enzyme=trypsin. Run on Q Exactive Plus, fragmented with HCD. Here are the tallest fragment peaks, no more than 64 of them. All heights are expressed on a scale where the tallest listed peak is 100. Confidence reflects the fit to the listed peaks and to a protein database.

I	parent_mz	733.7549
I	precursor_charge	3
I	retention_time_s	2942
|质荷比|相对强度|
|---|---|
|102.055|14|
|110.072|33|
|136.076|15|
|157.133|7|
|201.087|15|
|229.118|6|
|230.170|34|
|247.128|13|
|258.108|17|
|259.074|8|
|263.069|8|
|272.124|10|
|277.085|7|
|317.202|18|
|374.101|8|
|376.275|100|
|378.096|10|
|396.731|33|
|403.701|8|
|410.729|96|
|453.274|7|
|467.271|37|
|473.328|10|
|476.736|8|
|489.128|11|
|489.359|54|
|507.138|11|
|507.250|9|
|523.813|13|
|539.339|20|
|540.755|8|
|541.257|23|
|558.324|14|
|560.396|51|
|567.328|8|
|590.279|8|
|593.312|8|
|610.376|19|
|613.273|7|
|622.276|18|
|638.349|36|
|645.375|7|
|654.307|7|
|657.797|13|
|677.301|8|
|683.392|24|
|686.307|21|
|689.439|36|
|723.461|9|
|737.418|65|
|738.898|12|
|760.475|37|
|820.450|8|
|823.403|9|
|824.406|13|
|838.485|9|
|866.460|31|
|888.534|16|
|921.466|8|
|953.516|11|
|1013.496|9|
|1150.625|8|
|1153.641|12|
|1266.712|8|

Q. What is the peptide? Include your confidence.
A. (tmt)-DLPAGHIISLDDLAYK(tmt)
ID confidence: near certain

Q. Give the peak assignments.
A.
ion	m/z
y1	376.275
b6(2+)	410.729
b7(2+)	467.271
tag ion	230.170
Imm-H	110.072
b5	683.392
y2	539.339
y3	610.376
a1	317.202
Imm-Y	136.076
b9-H2O(2+)	558.324
b8(2+)	523.813
b12(2+)	738.898
y6	953.516
y5	838.485
y4	723.461
b6	820.450
y9	1266.712
b9(2+)	567.328
Further peaks fit a co-eluting peptide: (tmt)-GFGFVEM(ox)DDAGAAEAIK(tmt), 3+, precursor 734.71. Ions: y2 489.359, y3 560.396, b4 638.349, y4 689.439, b5 737.418, y5 760.475, b6 866.460, y7 888.534, b7 1013.496